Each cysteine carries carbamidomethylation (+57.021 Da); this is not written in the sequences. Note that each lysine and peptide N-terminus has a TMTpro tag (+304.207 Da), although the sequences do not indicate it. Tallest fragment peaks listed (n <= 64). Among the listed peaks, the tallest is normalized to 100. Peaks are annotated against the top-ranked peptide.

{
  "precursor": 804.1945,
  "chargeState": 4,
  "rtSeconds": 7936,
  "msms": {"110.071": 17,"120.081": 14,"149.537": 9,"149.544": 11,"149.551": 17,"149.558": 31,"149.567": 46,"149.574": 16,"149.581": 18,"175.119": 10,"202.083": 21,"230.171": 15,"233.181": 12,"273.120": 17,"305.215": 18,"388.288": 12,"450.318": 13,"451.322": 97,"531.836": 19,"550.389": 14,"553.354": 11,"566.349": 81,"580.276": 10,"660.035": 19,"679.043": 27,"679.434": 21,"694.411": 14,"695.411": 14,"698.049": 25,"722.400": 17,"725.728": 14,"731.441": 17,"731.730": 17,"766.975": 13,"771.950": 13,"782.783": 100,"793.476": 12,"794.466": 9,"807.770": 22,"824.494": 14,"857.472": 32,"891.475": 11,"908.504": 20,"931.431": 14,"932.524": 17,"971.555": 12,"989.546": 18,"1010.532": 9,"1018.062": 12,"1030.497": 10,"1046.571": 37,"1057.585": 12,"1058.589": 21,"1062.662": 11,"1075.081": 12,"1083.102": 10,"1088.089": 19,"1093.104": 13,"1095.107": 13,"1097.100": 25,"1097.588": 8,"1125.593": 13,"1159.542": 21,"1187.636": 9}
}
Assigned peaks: 451.322 -> y1, 566.349 -> y2, 679.434 -> y3, 793.476 -> y4, 908.504 -> y5, 553.354 -> b4(2+), 731.441 -> b7(2+), 824.494 -> b9(2+), 932.524 -> b11(2+), 989.546 -> b13(2+), 660.035 -> b13(3+), 1018.062 -> b14(2+), 679.043 -> b14(3+), 1046.571 -> b15(2+), 698.049 -> b15(3+), 1097.100 -> b16(2+), 731.730 -> b16(3+), 807.770 -> b18(3+), 891.475 -> y5-NH3, 1088.089 -> b16-H2O(2+), 273.120 -> int. GGGT, 305.215 -> cleaved tag
Best match: RKPDLENVSSEGGGGTLDNLDK
Probability: 99%
Calculated mass: 3212.7459 Da
Error: +0.9 ppm
Backbone bonds with an ion: 13 of 21
From protein: Telomere-associated protein RIF1 (Rif1, Q6PR54)
Position in protein: 1489-1510
Order not shown by the fragments: R1-D4, L5-N7, V8-S9, S10-E11

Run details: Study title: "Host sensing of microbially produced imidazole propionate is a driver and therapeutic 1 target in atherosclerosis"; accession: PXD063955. Organism(s): Mus musculus. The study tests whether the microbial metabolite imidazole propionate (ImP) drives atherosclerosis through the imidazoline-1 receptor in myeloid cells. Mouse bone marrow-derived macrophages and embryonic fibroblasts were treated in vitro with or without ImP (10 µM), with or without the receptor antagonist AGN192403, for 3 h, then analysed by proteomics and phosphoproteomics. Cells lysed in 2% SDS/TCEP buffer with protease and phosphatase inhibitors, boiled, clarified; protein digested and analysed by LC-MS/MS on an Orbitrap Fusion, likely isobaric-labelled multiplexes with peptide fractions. The peptides result from digestion with trypsin. Fragmentation by HCD; spectra measured on Orbitrap Fusion.